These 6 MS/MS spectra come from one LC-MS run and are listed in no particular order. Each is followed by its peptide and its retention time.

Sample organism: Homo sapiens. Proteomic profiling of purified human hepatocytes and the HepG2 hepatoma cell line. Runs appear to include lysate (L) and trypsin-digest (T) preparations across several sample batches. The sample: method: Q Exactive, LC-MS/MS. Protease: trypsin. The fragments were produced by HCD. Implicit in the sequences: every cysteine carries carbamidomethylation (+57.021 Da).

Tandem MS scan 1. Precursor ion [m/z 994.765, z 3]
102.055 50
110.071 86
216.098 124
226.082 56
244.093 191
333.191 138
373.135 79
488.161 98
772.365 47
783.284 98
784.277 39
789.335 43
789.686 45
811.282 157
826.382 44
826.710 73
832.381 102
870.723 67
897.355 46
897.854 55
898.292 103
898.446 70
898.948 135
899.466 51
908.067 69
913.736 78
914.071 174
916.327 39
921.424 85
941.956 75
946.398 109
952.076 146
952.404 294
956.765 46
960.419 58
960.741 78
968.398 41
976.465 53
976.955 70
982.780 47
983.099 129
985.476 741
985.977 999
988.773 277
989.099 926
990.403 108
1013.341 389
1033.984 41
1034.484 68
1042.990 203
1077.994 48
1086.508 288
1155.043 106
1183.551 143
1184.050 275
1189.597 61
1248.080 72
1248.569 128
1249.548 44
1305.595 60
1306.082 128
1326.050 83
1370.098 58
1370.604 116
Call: NEEDEGHSN(+0.98)SSPRHSEAATAQREEWK [almost certain, 99%]
Marked peaks: y2 = 333.191, y10 = 1189.597, y15(2+) = 898.446, y16(2+) = 941.956, y17(2+) = 985.476, y18(2+) = 1042.990, y19(2+) = 1086.508, y20(2+) = 1155.043, y21(2+) = 1183.551, y22(2+) = 1248.080, y23(2+) = 1305.595, y23(3+) = 870.723, y24(2+) = 1370.098, y24(3+) = 913.736, b2 = 244.093, b3 = 373.135, b4 = 488.161, b7 = 811.282, b9 = 1013.341, b16(2+) = 897.355, b18(2+) = 968.398, y17-H2O(2+) = 976.465, y17-NH3(2+) = 976.955, y18-H2O(2+) = 1033.984, y18-NH3(2+) = 1034.484, y19-NH3(2+) = 1077.994, b2-H2O = 226.082, a2 = 216.098, prec-H2O(3+) = 988.773, prec-NH3(3+) = 989.099, imm. E = 102.055, imm. H = 110.071, b16(2+) iso1 = 897.854, y15(2+) iso1 = 898.948, y24(3+) iso1 = 914.071, y17(2+) iso1 = 985.977, y21(2+) iso1 = 1184.050, y24(2+) iso1 = 1370.604
Eluted at 7.5 min

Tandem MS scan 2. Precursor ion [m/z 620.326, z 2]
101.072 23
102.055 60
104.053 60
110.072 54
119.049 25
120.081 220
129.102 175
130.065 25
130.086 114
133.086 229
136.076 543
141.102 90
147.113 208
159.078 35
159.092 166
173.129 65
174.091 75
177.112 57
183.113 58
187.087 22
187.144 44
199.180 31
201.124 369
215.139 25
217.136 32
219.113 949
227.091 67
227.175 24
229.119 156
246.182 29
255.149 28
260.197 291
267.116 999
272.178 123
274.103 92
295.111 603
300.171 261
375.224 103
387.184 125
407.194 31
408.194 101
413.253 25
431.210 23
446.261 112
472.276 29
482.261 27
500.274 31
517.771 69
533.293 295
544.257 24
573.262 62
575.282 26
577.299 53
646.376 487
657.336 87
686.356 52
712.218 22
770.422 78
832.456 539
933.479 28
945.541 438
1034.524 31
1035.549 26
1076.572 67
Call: YMLWLSADLK [almost certain, 99%]
Marked peaks: y1 = 147.113, y2 = 260.197, y3 = 375.224, y4 = 446.261, y5 = 533.293, y6 = 646.376, y7 = 832.456, y8 = 945.541, y9 = 1076.572, b2 = 295.111, b3 = 408.194, y1-H2O = 129.102, y1-NH3 = 130.086, a2 = 267.116, int(SA) = 159.078, int(LS-CO) = 173.129, int(LS-H2O) = 183.113, int(LS) = 201.124, int(DL) = 229.119, int(LW-CO) = 272.178, int(SAD) = 274.103, int(LW) = 300.171, int(LSAD) = 387.184, int(LWL) = 413.253, int(MLW) = 431.210, imm. M = 104.053, imm. Y = 136.076, imm. W = 159.092
Eluted at 166.8 min

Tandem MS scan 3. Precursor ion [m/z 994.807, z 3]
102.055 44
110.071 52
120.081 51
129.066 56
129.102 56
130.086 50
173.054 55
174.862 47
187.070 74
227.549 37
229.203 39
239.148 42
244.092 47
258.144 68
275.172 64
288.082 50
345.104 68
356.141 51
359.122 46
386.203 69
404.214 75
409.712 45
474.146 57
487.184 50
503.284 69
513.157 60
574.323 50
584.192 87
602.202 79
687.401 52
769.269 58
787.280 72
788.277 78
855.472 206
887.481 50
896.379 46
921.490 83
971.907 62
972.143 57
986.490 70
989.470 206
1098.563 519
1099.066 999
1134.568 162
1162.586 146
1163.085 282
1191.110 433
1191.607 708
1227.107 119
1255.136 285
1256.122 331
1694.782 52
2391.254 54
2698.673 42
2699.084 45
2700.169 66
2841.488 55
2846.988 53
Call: DGDGEGAGGAPEEMPVDRILEAELAVEQK [almost certain, 99%]
Marked peaks: y2 = 275.172, y3 = 404.214, y4 = 503.284, y5 = 574.323, y6 = 687.401, y8 = 887.481, y15(2+) = 855.472, y19(2+) = 1098.563, y21(2+) = 1162.586, y22(2+) = 1191.110, y24(2+) = 1255.136, b2 = 173.054, b3 = 288.082, b4 = 345.104, b5 = 474.146, b7 = 602.202, b10 = 787.280, y1-H2O = 129.102, y1-NH3 = 130.086, y2-NH3 = 258.144, y3-H2O = 386.203, b6-H2O = 513.157, b7-H2O = 584.192, b10-H2O = 769.269, int(GEG) = 244.092, int(GDGE) = 359.122, int(PEEM) = 487.184, imm. E = 102.055, y19(2+) iso1 = 1099.066, y21(2+) iso1 = 1163.085, y22(2+) iso1 = 1191.607
Eluted at 202.1 min

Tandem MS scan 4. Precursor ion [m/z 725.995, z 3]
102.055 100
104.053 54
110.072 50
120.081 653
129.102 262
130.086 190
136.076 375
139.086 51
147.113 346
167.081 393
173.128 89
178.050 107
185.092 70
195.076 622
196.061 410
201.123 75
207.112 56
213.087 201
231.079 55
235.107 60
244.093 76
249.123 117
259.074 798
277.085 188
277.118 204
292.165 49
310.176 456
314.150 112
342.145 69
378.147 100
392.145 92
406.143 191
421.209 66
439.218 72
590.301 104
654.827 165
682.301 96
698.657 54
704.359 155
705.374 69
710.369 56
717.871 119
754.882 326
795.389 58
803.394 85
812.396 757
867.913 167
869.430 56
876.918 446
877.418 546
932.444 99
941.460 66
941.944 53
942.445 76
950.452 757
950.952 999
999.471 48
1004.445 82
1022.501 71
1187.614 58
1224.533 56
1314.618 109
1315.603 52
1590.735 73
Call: EM(+15.99)FEDTVEERVINEEYK [almost certain, 99%]
Marked peaks: y1 = 147.113, y2 = 310.176, y3 = 439.218, y5 = 682.301, y6 = 795.389, y9(2+) = 590.301, y10(2+) = 654.827, y11(2+) = 704.359, y12(2+) = 754.882, y13(2+) = 812.396, y14(2+) = 876.918, y15(2+) = 950.452, b2 = 277.085, y1-H2O = 129.102, y1-NH3 = 130.086, y2-H2O = 292.165, y3-H2O = 421.209, y13-H2O(2+) = 803.394, y14-H2O(2+) = 867.913, y15-NH3(2+) = 941.944, b2-CH4SO = 213.087, b2-H2O = 259.074, b3-H2O = 406.143, a1 = 102.055, int(TV-CO) = 173.128, int(TV) = 201.123, int(NE) = 244.093, int(FE-CO) = 249.123, int(FE) = 277.118, int(FED) = 392.145, imm. M = 104.053, imm. F = 120.081, imm. Y = 136.076, y14(2+) iso1 = 877.418, y15-NH3(2+) iso1 = 942.445, y15(2+) iso1 = 950.952
Eluted at 99.9 min

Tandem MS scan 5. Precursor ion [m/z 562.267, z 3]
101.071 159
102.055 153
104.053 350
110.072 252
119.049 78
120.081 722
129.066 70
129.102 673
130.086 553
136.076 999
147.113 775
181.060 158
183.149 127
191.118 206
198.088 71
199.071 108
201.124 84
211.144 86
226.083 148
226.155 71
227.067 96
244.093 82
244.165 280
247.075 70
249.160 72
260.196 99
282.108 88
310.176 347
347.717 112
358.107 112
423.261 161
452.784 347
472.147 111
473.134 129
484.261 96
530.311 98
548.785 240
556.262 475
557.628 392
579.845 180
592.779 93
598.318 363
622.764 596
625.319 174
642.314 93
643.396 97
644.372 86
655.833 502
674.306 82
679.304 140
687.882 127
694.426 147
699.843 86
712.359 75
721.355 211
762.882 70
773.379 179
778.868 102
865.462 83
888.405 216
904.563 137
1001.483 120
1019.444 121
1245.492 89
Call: QDMDVERSVSDLYK [almost certain, 99%]
Marked peaks: y1 = 147.113, y2 = 310.176, y3 = 423.261, y5 = 625.319, y8(2+) = 484.261, y9(2+) = 548.785, y10(2+) = 598.318, y11(2+) = 655.833, y12(2+) = 721.355, y13(2+) = 778.868, b2 = 244.093, y1-H2O = 129.102, y1-NH3 = 130.086, b2-H2O = 226.083, b2-NH3 = 227.067, b3-NH3 = 358.107, b4-H2O = 472.147, b4-NH3 = 473.134, b11-H2O(2+) = 622.764, b12-H2O(2+) = 679.304, a1 = 101.071, prec-H2O(3+) = 556.262, int(DM) = 247.075, imm. E = 102.055, imm. M = 104.053, imm. Y = 136.076
Eluted at 77.5 min

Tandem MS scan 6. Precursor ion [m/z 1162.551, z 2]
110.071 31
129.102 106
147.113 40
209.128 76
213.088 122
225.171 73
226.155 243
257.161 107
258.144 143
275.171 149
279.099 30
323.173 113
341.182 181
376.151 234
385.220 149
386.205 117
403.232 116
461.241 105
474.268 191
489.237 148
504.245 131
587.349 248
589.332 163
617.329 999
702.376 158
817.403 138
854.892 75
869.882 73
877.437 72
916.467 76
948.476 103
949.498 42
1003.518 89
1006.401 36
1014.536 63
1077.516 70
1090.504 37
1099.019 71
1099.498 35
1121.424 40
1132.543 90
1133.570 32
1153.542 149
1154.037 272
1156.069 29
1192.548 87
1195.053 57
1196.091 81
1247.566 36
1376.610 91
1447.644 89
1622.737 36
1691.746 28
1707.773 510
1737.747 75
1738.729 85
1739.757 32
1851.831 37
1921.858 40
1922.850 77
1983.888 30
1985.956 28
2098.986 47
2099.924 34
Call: KPDYLPYAEDESVDDLAQQK [almost certain, 98%]
Marked peaks: y1 = 147.113, y2 = 275.171, y3 = 403.232, y4 = 474.268, y5 = 587.349, y6 = 702.376, y7 = 817.403, y8 = 916.467, y9 = 1003.518, y10 = 1132.543, y11 = 1247.566, y12 = 1376.610, y13 = 1447.644, y15 = 1707.773, y17 = 1983.888, y18 = 2098.986, b2 = 226.155, b3 = 341.182, b4 = 504.245, b5 = 617.329, b7 = 877.437, b8 = 948.476, b9 = 1077.516, b10 = 1192.548, b14 = 1622.737, b15 = 1737.747, b17 = 1921.858, y1-H2O = 129.102, y2-H2O = 257.161, y2-NH3 = 258.144, y3-H2O = 385.220, y3-NH3 = 386.205, b2-NH3 = 209.128, b3-H2O = 323.173, a5 = 589.332, prec-H2O(2+) = 1153.542, prec-NH3(2+) = 1154.037, int(PD) = 213.088, int(DY) = 279.099, int(PDY) = 376.151, b17 iso1 = 1922.850
Eluted at 96.9 min